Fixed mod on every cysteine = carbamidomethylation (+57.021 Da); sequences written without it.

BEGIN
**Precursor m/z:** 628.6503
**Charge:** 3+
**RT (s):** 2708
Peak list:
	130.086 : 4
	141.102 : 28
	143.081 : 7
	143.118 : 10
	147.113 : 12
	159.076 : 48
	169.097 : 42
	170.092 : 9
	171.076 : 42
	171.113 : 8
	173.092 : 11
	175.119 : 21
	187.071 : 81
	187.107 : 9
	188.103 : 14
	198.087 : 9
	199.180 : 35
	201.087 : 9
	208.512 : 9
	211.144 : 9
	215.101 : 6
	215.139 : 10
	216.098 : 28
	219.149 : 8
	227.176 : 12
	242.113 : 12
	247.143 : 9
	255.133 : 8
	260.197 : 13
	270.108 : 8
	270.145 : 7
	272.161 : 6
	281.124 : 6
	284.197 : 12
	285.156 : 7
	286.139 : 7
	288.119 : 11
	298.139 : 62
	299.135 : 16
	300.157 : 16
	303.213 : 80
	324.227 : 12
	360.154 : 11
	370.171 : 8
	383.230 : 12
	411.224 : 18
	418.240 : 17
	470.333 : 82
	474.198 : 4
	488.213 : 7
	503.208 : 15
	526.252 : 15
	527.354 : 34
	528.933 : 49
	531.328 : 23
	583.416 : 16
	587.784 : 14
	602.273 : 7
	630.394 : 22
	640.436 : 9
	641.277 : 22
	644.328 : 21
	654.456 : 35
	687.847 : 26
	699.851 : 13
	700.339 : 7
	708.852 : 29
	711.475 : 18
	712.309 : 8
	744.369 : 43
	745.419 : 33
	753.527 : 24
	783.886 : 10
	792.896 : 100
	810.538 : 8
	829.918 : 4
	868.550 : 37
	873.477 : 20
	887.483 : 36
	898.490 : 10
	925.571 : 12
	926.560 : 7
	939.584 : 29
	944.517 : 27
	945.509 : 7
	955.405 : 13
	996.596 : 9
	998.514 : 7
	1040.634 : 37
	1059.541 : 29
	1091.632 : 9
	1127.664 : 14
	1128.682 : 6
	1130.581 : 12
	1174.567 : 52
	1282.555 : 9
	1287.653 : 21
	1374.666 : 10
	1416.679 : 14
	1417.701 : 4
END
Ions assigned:
a_2	159.076
y_1	175.119
b_2	187.071
a_3	272.161
int PAE	298.139
b_3	300.157
y_2	303.213
int LPAE	411.224
y_3	418.240
int PAEID	526.252
y_14+++	528.933
y_4	531.328
y_10++	587.784
y_5	630.394
int PAEIDD	641.277
y_11++	644.328
y_12-H2O++	699.851
y_12-NH3++	700.339
y_12++	708.852
y_13++	744.369
y_6	745.419
y_14-H2O++	783.886
y_14++	792.896
y_7	873.477
y_8	944.517
y_9	1059.541
y_10	1174.567
y_11	1287.653
Shortlist:
* DALPAEIDDAQDVLDKR, 0.99
Modified residues: none
Calculated monoisotopic mass: 1882.9272 Da
Share of listed intensity explained: 46%
Backbone bonds with an ion: 15 of 16
From protein: Cell division initiation protein (RAM_09100, A0A9R0NTF3)
Location: 43-59
Species: Amycolatopsis mediterranei
Residues whose order the peaks leave open: D1-A2

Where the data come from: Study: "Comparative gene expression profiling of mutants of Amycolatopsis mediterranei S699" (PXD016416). The sample comes from Amycolatopsis mediterranei S699. Experimental condition: material: cells. Enzyme used for proteolysis: trypsin. Instrument | Q Exactive.